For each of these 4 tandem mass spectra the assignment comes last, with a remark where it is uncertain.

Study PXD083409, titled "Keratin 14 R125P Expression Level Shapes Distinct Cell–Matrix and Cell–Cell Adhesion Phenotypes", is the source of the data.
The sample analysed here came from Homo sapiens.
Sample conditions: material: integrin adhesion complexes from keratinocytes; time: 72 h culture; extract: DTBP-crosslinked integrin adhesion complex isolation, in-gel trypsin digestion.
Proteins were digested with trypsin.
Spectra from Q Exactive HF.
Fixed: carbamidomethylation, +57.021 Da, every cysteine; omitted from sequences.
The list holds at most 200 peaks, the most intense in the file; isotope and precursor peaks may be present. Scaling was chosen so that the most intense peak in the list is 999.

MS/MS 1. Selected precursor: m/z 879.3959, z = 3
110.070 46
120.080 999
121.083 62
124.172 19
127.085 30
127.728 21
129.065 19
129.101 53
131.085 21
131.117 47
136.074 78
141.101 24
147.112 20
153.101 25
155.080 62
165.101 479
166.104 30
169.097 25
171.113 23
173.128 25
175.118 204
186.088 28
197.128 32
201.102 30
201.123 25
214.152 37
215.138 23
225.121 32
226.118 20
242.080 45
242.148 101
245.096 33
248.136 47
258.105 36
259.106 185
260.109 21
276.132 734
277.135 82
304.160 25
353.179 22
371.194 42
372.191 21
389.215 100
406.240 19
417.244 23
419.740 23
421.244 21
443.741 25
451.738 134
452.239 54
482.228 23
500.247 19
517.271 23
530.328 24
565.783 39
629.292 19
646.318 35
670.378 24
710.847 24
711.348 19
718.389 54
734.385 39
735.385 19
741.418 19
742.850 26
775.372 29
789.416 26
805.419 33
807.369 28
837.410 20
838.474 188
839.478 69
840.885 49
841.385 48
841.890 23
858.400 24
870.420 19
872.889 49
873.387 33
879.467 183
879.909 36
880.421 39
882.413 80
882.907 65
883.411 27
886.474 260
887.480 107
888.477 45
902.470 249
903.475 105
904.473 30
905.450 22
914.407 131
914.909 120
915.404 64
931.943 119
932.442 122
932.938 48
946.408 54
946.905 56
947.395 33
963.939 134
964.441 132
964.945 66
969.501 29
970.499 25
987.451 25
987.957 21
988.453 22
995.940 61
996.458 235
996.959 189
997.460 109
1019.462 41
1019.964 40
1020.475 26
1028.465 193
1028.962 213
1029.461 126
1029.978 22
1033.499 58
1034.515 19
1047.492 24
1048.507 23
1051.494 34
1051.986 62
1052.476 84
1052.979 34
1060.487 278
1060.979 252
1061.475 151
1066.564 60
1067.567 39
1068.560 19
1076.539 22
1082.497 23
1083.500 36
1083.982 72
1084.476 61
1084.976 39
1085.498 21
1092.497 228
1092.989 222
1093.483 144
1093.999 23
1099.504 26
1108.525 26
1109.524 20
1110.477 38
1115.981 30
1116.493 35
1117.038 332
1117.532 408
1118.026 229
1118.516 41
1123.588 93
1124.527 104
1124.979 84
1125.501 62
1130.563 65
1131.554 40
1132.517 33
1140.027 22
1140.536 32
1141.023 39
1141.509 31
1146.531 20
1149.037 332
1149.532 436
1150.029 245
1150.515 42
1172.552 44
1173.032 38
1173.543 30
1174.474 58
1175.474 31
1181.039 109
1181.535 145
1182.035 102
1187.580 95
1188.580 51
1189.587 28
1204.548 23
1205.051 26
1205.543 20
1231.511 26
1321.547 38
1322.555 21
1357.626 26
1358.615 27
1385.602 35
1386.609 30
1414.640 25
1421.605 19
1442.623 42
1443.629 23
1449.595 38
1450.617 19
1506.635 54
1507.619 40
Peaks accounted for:
* 120.08 = imm. F
* 121.08 = imm. F isotope
* 175.12 = y1
* 226.12 = internal-PAG
* 248.14 = a2
* 259.11 = b2-NH3
* 260.11 = b2-NH3 isotope
* 276.13 = b2
* 277.14 = b2 isotope
* 304.16 = y2
* 372.19 = b3-NH3
* 389.22 = b3
* 417.24 = y3
* 419.74 = y8-CH4SO 2+
* 451.74 = y8 2+
* 452.24 = y8 2+ isotope
* 500.25 = b4-NH3
* 517.27 = b4
* 530.33 = y4
* 565.78 = y10 2+
* 629.29 = b5-NH3
* 646.32 = b5
* 734.39 = y6
* 735.39 = y6 isotope
* 741.42 = y7-CH4SO
* 805.42 = y7
* 838.47 = y8-CH4SO
* 839.48 = y8-CH4SO isotope
* 858.40 = b7-H2O
* 902.47 = y8
* 903.48 = y8 isotope
* 904.47 = y8 2nd isotope
* 946.41 = y16 2+
* 946.91 = y16 2+ isotope
* 995.94 = y17 2+
* 1033.50 = y9
* 1066.56 = y10-CH4SO
* 1067.57 = y10-CH4SO isotope
* 1115.98 = y19-NH3 2+
* 1123.59 = y11-CH4SO
* 1130.56 = y10
* 1174.47 = b9
* 1175.47 = b9 isotope
* 1181.04 = y20 2+
* 1181.54 = y20 2+ isotope
* 1182.04 = y20 2+ 2nd isotope
* 1187.58 = y11
* 1188.58 = y11 isotope
* 1189.59 = y11 2nd isotope
* 1321.55 = b10
* 1322.56 = b10 isotope
* 1449.60 = b11
Suggested sequence: FQLQEVMMEFQGPMPAGM(+15.99)LIER, carrying a calcium ion in place of two protons (+37.947 Da) at an undetermined site
Probability: 0.65
Other possibilities: FQLQEVMMEFQGPM(+15.99)PAGMLIER + a calcium ion in place of two protons (+37.947 Da) (site open) (confidence 0.20)

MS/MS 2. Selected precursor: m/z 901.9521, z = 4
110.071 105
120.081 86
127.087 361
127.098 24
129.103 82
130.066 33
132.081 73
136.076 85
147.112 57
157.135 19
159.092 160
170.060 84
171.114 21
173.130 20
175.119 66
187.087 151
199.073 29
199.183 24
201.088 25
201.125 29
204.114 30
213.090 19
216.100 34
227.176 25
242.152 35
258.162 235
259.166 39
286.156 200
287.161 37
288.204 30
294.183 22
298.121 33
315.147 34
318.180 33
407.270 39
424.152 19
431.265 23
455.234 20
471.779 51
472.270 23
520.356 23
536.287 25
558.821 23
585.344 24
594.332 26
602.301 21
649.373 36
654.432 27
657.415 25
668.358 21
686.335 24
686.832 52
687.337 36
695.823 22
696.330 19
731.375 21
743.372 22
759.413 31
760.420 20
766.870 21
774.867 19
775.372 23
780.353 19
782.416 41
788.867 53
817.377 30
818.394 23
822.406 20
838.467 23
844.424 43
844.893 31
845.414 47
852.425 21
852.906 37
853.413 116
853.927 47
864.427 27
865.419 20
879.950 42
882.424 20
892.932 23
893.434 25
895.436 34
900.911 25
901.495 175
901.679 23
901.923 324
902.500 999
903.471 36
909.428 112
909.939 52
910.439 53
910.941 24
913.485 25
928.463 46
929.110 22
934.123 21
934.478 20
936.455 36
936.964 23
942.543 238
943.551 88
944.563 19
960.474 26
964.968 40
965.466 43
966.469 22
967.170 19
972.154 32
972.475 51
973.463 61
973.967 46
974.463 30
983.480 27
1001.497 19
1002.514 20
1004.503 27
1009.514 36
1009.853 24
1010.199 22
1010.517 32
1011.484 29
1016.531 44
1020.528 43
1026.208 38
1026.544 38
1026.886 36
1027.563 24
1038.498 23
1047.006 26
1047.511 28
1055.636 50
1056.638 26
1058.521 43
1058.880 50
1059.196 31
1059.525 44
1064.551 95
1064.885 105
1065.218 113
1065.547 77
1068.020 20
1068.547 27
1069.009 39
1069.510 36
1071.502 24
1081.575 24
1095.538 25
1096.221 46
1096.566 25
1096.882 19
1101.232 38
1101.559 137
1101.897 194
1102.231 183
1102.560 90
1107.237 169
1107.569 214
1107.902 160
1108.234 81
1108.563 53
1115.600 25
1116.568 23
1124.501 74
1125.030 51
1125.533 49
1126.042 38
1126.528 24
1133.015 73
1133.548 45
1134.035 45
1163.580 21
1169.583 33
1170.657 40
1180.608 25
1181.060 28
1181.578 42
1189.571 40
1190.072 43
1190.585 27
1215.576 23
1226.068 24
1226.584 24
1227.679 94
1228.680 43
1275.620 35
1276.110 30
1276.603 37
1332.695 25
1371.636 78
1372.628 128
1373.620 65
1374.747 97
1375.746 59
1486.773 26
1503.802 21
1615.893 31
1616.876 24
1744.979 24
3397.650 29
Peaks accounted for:
* 110.07 = imm. H
* 120.08 = imm. F
* 129.10 = y1-H2O
* 147.11 = y1
* 159.09 = imm. W
* 242.15 = internal-GAL
* 258.16 = a2
* 259.17 = a2 isotope
* 286.16 = b2
* 287.16 = b2 isotope
* 294.18 = y2
* 407.27 = y3
* 471.78 = y8 2+
* 520.36 = y4
* 536.29 = internal-PTSHL
* 649.37 = internal-PTSHLL
* 657.42 = y5
* 942.54 = y8
* 943.55 = y8 isotope
* 944.56 = y8 2nd isotope
* 983.48 = b27 3+
* 1002.51 = y27 3+
* 1026.21 = y28 3+
* 1026.54 = y28 3+ isotope
* 1026.89 = y28 3+ 2nd isotope
* 1055.64 = y9
* 1056.64 = y9 isotope
* 1064.55 = y29 3+
* 1064.89 = y29 3+ isotope
* 1065.22 = y29 3+ 2nd isotope
* 1065.55 = y29 3+ 3rd isotope
* 1107.24 = y30 3+
* 1107.57 = y30 3+ isotope
* 1107.90 = y30 3+ 2nd isotope
* 1108.23 = y30 3+ 3rd isotope
* 1170.66 = y10
* 1181.06 = b21-NH3 2+
* 1189.57 = b21 2+
* 1190.07 = b21 2+ isotope
* 1227.68 = y11
* 1228.68 = y11 isotope
* 1275.62 = b23 2+
* 1371.64 = b25-H2O 2+
* 1374.75 = y12
* 1375.75 = y12 isotope
* 1615.89 = y14
Suggested sequence: VWQDACS(+27.99)PLPKTQANHGALQFGDIPTSHLLFK
Probability: 0.20
Other possibilities: VWQDACSPLPK(+27.99)TQANHGALQFGDIPTSHLLFK (confidence 0.10); VWQDACSPLPKT(+27.99)QANHGALQFGDIPTSHLLFK (confidence 0.05)

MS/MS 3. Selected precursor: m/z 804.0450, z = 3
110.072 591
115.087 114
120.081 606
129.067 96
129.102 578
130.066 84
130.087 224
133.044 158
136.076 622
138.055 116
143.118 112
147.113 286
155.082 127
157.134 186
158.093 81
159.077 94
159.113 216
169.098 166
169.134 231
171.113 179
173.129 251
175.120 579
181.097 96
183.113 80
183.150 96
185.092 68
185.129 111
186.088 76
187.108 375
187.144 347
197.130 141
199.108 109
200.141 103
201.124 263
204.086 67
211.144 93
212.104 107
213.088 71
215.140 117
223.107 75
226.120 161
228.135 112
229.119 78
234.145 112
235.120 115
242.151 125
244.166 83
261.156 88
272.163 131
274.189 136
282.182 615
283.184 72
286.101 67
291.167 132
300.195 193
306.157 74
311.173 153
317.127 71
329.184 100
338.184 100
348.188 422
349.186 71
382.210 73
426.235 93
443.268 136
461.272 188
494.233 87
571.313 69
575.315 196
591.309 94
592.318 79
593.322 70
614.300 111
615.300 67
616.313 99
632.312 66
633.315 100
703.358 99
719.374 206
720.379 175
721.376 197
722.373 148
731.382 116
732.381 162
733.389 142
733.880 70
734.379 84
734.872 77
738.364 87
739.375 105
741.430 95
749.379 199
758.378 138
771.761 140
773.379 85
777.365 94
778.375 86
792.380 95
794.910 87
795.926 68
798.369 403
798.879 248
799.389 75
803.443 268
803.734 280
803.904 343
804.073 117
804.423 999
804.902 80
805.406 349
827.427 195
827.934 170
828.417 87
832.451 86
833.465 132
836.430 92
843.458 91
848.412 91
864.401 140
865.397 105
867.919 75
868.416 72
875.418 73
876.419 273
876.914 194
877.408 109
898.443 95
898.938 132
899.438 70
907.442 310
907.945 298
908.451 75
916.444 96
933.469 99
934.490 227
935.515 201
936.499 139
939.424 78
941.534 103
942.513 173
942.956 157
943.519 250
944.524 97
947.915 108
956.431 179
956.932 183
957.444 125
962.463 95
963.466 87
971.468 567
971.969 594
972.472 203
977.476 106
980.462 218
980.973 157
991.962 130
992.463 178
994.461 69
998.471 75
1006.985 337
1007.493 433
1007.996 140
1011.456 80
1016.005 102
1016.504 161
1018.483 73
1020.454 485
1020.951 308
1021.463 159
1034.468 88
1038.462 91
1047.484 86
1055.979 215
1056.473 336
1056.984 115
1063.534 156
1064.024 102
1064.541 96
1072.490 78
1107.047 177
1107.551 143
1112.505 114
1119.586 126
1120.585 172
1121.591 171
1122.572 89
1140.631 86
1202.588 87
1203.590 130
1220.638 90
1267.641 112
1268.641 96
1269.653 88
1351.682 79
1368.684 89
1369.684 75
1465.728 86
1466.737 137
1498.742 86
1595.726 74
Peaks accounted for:
* 129.07 = internal-AG
* 129.10 = y1-H2O
* 130.09 = y1-NH3
* 133.04 = imm. C(cam)
* 136.08 = imm. Y
* 143.12 = internal-LG-CO
* 147.11 = y1
* 157.13 = internal-LA-CO
* 159.11 = a2
* 169.10 = b2-H2O
* 171.11 = internal-LG
* 173.13 = internal-SL-CO
* 183.11 = internal-SL-H2O
* 185.13 = internal-LA
* 187.11 = b2
* 200.14 = internal-NL-CO
* 201.12 = internal-SL
* 228.14 = internal-NL
* 234.15 = y2
* 242.15 = internal-LAG
* 272.16 = internal-SLA
* 282.18 = b3-H2O
* 283.18 = b3-H2O isotope
* 291.17 = y3
* 300.20 = b3
* 317.13 = internal-CGV
* 329.18 = internal-SLAG
* 348.19 = y4
* 426.24 = y8 2+
* 443.27 = y5-H2O
* 461.27 = y5
* 575.32 = y6
* 749.38 = y15-H3PO4 2+
* 798.37 = y15 2+
* 827.43 = y17-H3PO4 2+
* 827.93 = y17-H3PO4 2+ isotope
* 833.47 = y8-H2O
* 876.42 = y17 2+
* 876.91 = y17 2+ isotope
* 907.44 = y18-H3PO4 2+
* 907.95 = y18-H3PO4 2+ isotope
* 908.45 = y18-H3PO4 2+ 2nd isotope
* 942.96 = y19-H3PO4 2+
* 947.92 = y18-NH3 2+
* 956.43 = y18 2+
* 956.93 = y18 2+ isotope
* 971.47 = y20-H3PO4 2+
* 971.97 = y20-H3PO4 2+ isotope
* 972.47 = y20-H3PO4 2+ 2nd isotope
* 1006.99 = y21-H3PO4 2+
* 1007.49 = y21-H3PO4 2+ isotope
* 1008.00 = y21-H3PO4 2+ 2nd isotope
* 1011.46 = y20-H2O 2+
* 1020.45 = y20 2+
* 1020.95 = y20 2+ isotope
* 1055.98 = y21 2+
* 1056.47 = y21 2+ isotope
* 1056.98 = y21 2+ 2nd isotope
* 1063.53 = y22-H3PO4 2+
* 1107.05 = y23-H3PO4 2+
* 1107.55 = y23-H3PO4 2+ isotope
* 1112.51 = y22 2+
* 1220.64 = y12-H3PO4
* 1595.73 = y15
Suggested sequence: VSLAGACGVGGYGSRS(+79.97)LYNLGGSK
Probability: 0.50
Other possibilities: VSLAGACGVGGYGS(+79.97)RSLYNLGGSK (confidence 0.45)

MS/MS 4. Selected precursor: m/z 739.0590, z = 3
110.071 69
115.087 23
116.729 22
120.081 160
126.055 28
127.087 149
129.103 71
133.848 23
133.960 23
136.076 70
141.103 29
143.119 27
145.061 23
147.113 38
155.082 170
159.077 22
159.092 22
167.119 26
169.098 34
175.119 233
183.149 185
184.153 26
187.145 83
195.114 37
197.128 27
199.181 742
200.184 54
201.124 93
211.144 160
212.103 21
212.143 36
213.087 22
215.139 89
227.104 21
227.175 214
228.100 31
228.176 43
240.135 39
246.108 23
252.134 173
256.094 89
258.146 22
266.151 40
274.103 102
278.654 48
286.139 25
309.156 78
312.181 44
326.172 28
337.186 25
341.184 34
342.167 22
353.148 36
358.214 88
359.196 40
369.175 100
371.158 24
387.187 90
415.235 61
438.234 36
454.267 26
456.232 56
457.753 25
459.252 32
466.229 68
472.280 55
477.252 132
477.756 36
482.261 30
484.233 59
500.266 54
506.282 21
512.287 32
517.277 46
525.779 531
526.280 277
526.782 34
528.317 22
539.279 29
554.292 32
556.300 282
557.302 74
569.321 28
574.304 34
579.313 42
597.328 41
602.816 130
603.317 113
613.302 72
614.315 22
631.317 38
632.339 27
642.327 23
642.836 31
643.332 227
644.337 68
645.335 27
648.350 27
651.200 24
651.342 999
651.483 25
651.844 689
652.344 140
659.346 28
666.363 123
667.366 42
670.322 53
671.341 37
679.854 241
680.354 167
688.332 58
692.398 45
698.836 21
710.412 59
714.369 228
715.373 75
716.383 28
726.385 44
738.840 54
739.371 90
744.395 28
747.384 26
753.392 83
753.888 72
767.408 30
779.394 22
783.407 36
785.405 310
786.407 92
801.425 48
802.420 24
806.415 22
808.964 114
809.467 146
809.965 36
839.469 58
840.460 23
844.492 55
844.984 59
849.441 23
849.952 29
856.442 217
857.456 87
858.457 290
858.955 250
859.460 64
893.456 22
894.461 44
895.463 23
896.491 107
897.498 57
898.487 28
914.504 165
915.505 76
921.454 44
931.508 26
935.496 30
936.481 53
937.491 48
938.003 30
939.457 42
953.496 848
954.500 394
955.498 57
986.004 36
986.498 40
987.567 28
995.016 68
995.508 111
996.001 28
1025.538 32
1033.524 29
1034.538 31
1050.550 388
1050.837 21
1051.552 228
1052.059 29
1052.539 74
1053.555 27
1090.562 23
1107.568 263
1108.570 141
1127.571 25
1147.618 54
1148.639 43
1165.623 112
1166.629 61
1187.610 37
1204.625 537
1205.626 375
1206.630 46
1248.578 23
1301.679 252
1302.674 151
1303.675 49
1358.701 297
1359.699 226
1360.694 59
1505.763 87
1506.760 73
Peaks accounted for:
* 110.07 = imm. H
* 120.08 = imm. F
* 127.09 = internal-GP-CO
* 141.10 = internal-PA-CO
* 155.08 = internal-GP
* 159.08 = internal-GT
* 167.12 = internal-PP-CO
* 169.10 = internal-PA
* 175.12 = y1
* 183.15 = internal-PL-CO
* 184.15 = internal-PL-CO isotope
* 195.11 = internal-PP
* 199.18 = a2
* 200.18 = a2 isotope
* 211.14 = internal-PL
* 227.18 = b2
* 240.14 = internal-PAA
* 252.13 = internal-GPP
* 256.09 = internal-N(+0.98)GT-H2O
* 266.15 = internal-PPA
* 274.10 = internal-N(+0.98)GT
* 278.65 = y4 2+
* 286.14 = internal-LN(+0.98)G
* 309.16 = internal-GPPG
* 312.18 = y2
* 337.19 = internal-PPAA
* 358.21 = internal-PLF
* 371.16 = internal-N(+0.98)GTP
* 387.19 = internal-LN(+0.98)GT
* 415.24 = internal-PLFG
* 459.25 = y3
* 472.28 = a5
* 477.25 = y9 2+
* 477.76 = y9 2+ isotope
* 482.26 = b5-H2O
* 500.27 = b5
* 512.29 = internal-PLFGP
* 517.28 = internal-PPGPPA
* 525.78 = y10 2+
* 526.28 = y10 2+ isotope
* 526.78 = y10 2+ 2nd isotope
* 539.28 = y4-NH3
* 554.29 = y11 2+
* 556.30 = y4
* 557.30 = y4 isotope
* 579.31 = b6-H2O
* 597.33 = b6
* 602.82 = y12 2+
* 603.32 = y12 2+ isotope
* 642.84 = y13-NH3 2+
* 643.33 = y5
* 644.34 = y5 isotope
* 645.34 = y5 2nd isotope
* 651.34 = y13 2+
* 651.84 = y13 2+ isotope
* 652.34 = y13 2+ 2nd isotope
* 671.34 = y14-NH3 2+
* 679.85 = y14 2+
* 680.35 = y14 2+ isotope
* 692.40 = b7-H2O
* 710.41 = b7
* 714.37 = y6
* 715.37 = y6 isotope
* 716.38 = y6 2nd isotope
* 753.39 = y15 2+
* 753.89 = y15 2+ isotope
* 785.41 = y7
* 786.41 = y7 isotope
* 801.43 = y16-NH3 2+
* 839.47 = b8-H2O
* 840.46 = b8-NH3
* 849.44 = y17-H2O 2+
* 849.95 = y17-NH3 2+
* 856.44 = y8
* 858.46 = y17 2+
* 858.96 = y17 2+ isotope
* 859.46 = y17 2+ 2nd isotope
* 896.49 = b9-H2O
* 897.50 = b9-H2O isotope
* 914.50 = b9
* 915.51 = b9 isotope
* 935.50 = y9-H2O
* 953.50 = y9
* 954.50 = y9 isotope
* 955.50 = y9 2nd isotope
* 986.00 = y20-H2O 2+
* 986.50 = y20-H2O 2+ isotope
* 995.02 = y20 2+
* 1033.52 = y10-NH3
* 1050.55 = y10
* 1051.55 = y10 isotope
* 1107.57 = y11
* 1108.57 = y11 isotope
* 1147.62 = b12-H2O
* 1165.62 = b12
* 1166.63 = b12 isotope
* 1187.61 = y12-NH3
* 1204.63 = y12
* 1205.63 = y12 isotope
* 1206.63 = y12 2nd isotope
* 1301.68 = y13
* 1302.67 = y13 isotope
* 1303.68 = y13 2nd isotope
* 1358.70 = y14
* 1359.70 = y14 isotope
* 1360.69 = y14 2nd isotope
* 1505.76 = y15
* 1506.76 = y15 isotope
Suggested sequence: LLN(+0.98)GTPLFGPPGPPAAASPFHR
Probability: 0.95
Other possibilities: none found
Residues whose order the peaks leave open: N3-T5